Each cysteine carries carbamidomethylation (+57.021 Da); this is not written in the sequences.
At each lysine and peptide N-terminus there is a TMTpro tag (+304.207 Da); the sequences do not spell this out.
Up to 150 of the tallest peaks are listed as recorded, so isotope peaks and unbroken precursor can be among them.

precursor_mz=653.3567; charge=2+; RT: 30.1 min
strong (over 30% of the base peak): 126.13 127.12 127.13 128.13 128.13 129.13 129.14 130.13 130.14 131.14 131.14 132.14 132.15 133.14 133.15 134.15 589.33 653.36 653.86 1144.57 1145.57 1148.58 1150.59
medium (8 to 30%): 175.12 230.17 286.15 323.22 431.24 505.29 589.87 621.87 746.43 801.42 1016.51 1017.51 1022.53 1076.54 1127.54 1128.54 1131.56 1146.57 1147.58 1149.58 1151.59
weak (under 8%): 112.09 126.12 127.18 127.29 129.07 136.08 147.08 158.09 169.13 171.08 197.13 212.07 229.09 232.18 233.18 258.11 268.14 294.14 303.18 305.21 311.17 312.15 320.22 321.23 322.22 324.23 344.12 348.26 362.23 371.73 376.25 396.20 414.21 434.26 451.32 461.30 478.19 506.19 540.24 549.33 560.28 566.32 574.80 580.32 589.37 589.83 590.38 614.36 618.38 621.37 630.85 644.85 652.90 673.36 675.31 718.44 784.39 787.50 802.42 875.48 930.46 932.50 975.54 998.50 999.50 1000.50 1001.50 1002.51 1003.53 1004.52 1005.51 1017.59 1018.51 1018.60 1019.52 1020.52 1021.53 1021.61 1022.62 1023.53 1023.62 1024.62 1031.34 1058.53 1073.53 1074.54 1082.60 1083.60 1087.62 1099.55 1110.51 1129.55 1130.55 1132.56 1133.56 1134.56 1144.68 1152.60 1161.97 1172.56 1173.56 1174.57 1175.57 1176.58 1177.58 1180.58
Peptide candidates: {"EALQQEQR": "tentative, 60%", "EALQEQQR": "doubtful, 30%"}
Two adjacent residues could be the other way round.
Ions assigned, taking the likeliest candidate: 175.12 [y1], 303.18 [y2], 560.28 [y4], 801.42 [y6], 434.26 [b1], 505.29 [b2], 618.38 [b3], 746.43 [b4], 1003.53 [b6], 158.09 [y1-17], 286.15 [y2-17], 414.21 [y3-18], 784.39 [y6-17], 718.44 [a4], 975.54 [a6], 644.85 [p-17^2], 653.36 [p^2], 112.09 [imm R-17], 305.21 [tag ion], 126.12 [reporter ion], 126.13 [reporter ion], 127.12 [reporter ion], 127.13 [reporter ion], 128.13 [reporter ion], 128.13 [reporter ion], 129.13 [reporter ion], 129.14 [reporter ion], 130.13 [reporter ion], 130.14 [reporter ion], 131.14 [reporter ion], 131.14 [reporter ion], 132.14 [reporter ion], 132.15 [reporter ion], 133.14 [reporter ion], 133.15 [reporter ion], 134.15 [reporter ion], 653.86 [p^2 iso1], 802.42 [y6 iso1]

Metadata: Sample from Homo sapiens. Proteins were proteolysed with trypsin. The measurements used Orbitrap Exploris 480 as the mass spectrometer and HCD for fragmentation.